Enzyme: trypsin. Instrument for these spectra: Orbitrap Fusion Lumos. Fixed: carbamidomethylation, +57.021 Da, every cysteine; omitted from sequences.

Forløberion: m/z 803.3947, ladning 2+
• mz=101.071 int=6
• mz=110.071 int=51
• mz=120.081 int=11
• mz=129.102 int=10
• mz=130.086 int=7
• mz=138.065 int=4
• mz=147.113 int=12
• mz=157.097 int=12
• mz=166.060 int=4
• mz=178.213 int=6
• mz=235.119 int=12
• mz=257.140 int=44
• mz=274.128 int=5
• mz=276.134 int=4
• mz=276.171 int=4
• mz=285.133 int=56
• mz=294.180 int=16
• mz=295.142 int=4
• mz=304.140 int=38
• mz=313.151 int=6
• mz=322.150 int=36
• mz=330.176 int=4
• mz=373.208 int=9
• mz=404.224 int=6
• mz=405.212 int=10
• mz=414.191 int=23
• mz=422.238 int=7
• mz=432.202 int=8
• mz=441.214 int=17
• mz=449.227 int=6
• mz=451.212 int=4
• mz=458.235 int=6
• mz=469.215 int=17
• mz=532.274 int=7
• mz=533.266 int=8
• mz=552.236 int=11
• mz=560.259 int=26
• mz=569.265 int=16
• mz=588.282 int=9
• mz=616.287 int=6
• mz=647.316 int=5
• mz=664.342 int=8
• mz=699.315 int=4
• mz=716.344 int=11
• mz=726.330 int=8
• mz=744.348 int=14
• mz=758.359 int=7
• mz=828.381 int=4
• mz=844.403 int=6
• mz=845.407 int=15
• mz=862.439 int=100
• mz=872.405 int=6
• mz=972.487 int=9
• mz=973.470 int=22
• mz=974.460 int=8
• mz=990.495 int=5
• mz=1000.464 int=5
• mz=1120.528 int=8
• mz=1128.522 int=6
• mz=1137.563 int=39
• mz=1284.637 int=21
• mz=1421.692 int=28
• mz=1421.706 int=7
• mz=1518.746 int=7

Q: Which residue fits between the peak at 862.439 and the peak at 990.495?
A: Here the gap is 128.056, a match for glutamine (Q) with its residue mass of 128.059.

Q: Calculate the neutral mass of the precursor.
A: (m/z − 1.00728) × 2 = 1604.775 Da.

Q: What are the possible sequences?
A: SPHFFQPTNQQFK
Probability correct: 99%

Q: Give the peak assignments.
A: y7 (862.439) | internal HF (285.133) | imm H (110.071) | internal HF-CO (257.140) | y9 (1137.563) | b3-H2O (304.140) | b3 (322.150) | y11 (1421.692) | internal HFFQ (560.259) | y8-NH3 (973.470) | y10 (1284.637) | b4 (469.215) | y2 (294.180) | internal PTNQQ (569.265) | y7-NH3 (845.407) | b6 (744.348) | a2 (157.097) | y1 (147.113) | internal PH (235.119) | imm F (120.081) | y3-NH3 (405.212) | y1-H2O (129.102) | y8-H2O (972.487) | y5 (664.342) | internal HFF (432.202) | b6-H2O (726.330) | y9-NH3 (1120.528) | y4-NH3 (533.266) | y1-NH3 (130.086) | y12 (1518.746) | y3 (422.238) | b5 (616.287) | internal PTN (313.151) | imm Q (101.071) | y8 (990.495) | y5-NH3 (647.316) | internal FQ (276.134) | internal FF (295.142) | b4-H2O (451.212) | y2-H2O (276.171)

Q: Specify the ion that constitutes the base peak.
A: m/z 862.439: y7, the last 7 residues (PTNQQFK), charge 1+.